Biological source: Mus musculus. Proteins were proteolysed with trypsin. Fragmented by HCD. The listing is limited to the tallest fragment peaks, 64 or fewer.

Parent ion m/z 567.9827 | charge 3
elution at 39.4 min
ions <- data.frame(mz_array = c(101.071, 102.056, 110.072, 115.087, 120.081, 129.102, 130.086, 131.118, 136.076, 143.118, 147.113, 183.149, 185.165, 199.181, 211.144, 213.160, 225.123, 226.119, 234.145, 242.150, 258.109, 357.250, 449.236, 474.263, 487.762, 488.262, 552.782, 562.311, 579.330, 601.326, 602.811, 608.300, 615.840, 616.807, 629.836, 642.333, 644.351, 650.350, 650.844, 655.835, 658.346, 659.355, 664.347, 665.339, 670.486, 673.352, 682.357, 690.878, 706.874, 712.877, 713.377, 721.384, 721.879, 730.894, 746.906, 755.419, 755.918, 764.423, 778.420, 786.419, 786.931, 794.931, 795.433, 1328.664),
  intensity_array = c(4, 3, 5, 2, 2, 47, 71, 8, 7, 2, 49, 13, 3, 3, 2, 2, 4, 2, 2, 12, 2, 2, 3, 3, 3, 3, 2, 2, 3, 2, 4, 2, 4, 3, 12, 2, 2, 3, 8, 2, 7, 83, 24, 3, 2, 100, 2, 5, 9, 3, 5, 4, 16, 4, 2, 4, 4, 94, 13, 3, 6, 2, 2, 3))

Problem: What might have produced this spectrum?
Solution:
#1 IQEQYRRIGGGSPIK	99%

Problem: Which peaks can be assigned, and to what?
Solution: y1+ = 147.113, y3+ = 357.250, y14++ = 794.931, b2+ = 242.150, b7++ = 487.762, b10++ = 601.326, b11++ = 629.836, b12++ = 673.352, b13++ = 721.879, b14++ = 778.420, y1-H2O+ = 129.102, y1-NH3+ = 130.086, y14-NH3++ = 786.419, b2-NH3+ = 225.123, b12-NH3+ = 1328.664, b12-H2O++ = 664.347, b13-H2O++ = 712.877, p-NH3+++ = 562.311, internal PI-CO = 183.149, internal PI = 211.144, internal QE = 258.109, Q immonium = 101.071, E immonium = 102.056, Y immonium = 136.076, b7++ M+1 = 488.262, b13-H2O++ M+1 = 713.377, y14++ M+1 = 795.433

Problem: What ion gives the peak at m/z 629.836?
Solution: The peak at m/z 629.836 comes from b11++, that is, the first 11 residues (IQEQYRRIGGG), charge 2+.